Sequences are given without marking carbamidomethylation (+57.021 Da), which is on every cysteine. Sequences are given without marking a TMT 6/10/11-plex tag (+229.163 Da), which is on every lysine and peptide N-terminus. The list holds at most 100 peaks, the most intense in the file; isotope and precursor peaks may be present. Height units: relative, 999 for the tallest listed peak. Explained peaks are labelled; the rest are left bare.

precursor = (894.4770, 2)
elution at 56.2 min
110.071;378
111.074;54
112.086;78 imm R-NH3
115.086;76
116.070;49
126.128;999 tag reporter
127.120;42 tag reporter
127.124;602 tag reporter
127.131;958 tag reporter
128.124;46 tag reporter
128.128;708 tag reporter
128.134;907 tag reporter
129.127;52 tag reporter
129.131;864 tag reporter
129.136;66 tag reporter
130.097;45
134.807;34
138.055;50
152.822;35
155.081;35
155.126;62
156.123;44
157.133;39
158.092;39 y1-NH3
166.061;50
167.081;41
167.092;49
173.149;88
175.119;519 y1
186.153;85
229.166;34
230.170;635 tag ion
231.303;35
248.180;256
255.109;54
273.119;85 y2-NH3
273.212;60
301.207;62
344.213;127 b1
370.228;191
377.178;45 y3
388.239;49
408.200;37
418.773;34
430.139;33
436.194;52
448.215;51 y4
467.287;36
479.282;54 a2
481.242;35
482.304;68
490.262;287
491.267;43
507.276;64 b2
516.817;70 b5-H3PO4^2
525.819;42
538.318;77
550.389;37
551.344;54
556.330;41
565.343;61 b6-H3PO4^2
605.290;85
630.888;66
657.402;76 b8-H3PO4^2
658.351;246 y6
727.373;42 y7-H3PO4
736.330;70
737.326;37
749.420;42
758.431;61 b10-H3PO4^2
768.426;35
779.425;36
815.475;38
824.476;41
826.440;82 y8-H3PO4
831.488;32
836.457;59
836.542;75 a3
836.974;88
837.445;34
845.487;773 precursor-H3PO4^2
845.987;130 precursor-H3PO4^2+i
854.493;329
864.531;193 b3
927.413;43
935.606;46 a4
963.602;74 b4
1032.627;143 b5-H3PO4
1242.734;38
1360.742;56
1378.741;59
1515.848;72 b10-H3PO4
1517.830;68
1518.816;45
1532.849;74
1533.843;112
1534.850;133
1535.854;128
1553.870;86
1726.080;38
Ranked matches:
- NYKVS(+79.97)PLASDR 99%
PTMs: phosphorylation on S5; Elemental formula: C70[13C]8H129N18[15N]2O25P; Error: +0.6 ppm; Backbone bonds with an ion: 8 of 10; Organism: Homo sapiens; Measured neutral mass: 1786.939 Da

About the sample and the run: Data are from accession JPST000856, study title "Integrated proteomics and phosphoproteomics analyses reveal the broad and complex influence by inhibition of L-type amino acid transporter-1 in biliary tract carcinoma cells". The sample was obtained from Homo sapiens. Enzyme: trypsin. The data come from Q Exactive.